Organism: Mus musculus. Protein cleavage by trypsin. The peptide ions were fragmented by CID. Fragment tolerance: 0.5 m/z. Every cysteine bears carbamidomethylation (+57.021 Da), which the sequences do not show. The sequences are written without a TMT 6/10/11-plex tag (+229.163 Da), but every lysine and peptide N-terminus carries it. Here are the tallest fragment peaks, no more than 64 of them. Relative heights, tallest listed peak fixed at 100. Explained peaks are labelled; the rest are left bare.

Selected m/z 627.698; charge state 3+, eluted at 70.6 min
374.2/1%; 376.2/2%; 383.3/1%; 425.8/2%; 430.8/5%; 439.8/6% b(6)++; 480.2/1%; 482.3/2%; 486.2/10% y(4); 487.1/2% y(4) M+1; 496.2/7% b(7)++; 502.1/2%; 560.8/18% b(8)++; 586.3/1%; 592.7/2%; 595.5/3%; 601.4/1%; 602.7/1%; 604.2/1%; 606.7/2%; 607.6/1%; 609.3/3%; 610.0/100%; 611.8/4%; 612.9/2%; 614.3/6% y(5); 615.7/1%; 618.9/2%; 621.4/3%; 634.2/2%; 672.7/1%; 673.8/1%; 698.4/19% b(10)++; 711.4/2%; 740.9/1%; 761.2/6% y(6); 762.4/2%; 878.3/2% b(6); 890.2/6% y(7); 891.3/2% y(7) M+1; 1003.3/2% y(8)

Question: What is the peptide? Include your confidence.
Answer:
  HLPTSIIEFQPTLR: firm, 99%